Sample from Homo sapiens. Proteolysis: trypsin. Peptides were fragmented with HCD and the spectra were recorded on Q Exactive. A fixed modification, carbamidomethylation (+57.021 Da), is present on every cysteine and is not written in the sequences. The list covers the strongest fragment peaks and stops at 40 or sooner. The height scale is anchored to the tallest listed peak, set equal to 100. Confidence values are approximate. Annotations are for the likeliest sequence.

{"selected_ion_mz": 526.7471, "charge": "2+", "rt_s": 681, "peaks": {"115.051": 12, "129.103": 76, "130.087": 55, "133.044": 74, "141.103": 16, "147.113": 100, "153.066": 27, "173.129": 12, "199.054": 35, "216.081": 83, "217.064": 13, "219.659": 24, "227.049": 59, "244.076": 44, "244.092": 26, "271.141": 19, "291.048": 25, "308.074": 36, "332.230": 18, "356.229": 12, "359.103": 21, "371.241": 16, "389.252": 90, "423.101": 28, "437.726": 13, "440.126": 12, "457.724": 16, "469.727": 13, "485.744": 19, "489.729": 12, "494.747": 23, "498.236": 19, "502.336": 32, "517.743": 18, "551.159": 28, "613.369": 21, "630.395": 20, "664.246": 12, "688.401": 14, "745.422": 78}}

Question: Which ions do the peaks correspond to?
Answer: 147.113 -> y_1, 389.252 -> y_2, 745.422 -> y_5, 129.103 -> y_1-H2O, 133.044 -> a_1, 130.087 -> y_1-NH3, 244.076 -> b_2-CH4SO, 308.074 -> b_2, 502.336 -> y_3, 423.101 -> b_3, 551.159 -> b_4, 244.092 -> internal DQ, 494.747 -> p-CH4SO^2, 359.103 -> b_3-CH4SO, 613.369 -> y_4-NH3, 630.395 -> y_4, 517.743 -> p-H2O^2, 371.241 -> y_2-H2O, 437.726 -> y_6-H2O^2, 664.246 -> b_5, 356.229 -> internal IK[GG]

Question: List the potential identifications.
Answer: CM[Oxidation]DQIK[GG]K - 0.99

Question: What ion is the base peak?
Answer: The ion y_1 accounts for m/z 147.113: the last residue (K), charge 1+.

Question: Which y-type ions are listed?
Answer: y1, y2, y3, y4 and y5.

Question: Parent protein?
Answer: Queuine tRNA-ribosyltransferase accessory subunit 2 (QTRT2, Q9H974), residues 312 to 318.